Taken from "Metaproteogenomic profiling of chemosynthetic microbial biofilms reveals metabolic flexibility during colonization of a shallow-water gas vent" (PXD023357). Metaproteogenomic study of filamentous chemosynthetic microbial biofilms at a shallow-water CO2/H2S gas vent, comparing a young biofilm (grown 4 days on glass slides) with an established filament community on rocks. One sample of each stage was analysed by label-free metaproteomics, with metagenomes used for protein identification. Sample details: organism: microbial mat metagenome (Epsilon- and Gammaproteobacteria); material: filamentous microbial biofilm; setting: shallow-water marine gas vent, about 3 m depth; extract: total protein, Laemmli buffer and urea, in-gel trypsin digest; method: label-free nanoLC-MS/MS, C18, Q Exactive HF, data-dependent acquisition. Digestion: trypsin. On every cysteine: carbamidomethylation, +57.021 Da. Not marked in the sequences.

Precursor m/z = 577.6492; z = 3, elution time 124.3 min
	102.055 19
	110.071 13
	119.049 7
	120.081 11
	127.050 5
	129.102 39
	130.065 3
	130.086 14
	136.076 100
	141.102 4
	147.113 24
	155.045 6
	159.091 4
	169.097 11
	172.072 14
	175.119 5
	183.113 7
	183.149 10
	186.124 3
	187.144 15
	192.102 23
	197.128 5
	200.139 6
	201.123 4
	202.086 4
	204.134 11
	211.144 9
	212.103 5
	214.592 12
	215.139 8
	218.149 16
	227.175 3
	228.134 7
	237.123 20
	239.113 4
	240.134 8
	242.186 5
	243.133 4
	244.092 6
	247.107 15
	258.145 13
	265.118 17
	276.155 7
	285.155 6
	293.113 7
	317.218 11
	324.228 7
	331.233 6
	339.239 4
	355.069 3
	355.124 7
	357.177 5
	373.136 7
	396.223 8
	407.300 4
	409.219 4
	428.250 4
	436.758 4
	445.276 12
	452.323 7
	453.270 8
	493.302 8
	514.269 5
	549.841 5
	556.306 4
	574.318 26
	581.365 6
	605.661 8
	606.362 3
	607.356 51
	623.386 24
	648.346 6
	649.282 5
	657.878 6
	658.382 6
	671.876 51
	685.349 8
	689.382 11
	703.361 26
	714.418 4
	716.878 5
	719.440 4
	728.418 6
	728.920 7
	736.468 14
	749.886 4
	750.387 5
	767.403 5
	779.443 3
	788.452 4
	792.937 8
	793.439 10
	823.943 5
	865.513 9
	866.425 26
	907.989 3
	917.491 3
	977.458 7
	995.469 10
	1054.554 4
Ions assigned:
* 147.113 = y1
* 218.149 = y2
* 331.233 = y3
* 445.276 = y4
* 574.318 = y5
* 703.361 = y6
* 866.425 = y7
* 995.469 = y8
* 172.072 = b2
* 285.155 = b3
* 623.386 = b6
* 736.468 = b7
* 865.513 = b8
* 129.102 = y1-H2O
* 130.086 = y1-NH3
* 200.139 = y2-H2O
* 201.123 = y2-NH3
* 428.250 = y4-NH3
* 556.306 = y5-H2O
* 685.349 = y6-H2O
* 977.458 = y8-H2O
* 155.045 = b2-NH3
* 396.223 = b4-NH3
* 606.362 = b6-NH3
* 719.440 = b7-NH3
* 324.228 = PLL internal
* 339.239 = LKP internal
* 355.124 = EEN-H2O internal
* 357.177 = ENL internal
* 373.136 = EEN internal
* 452.323 = LKPL internal
* 453.270 = PLLE internal
* 102.055 = imm E
* 136.076 = imm Y
First choice: GNLKPLLEYEENLAK, very strong, 99%
Formula: C78H127N19O25; Monoisotopic mass: 1729.9251 Da; Error: +0.4 ppm; Matched intensity: 46%; Order not shown by the fragments: G1-N2, K4-L6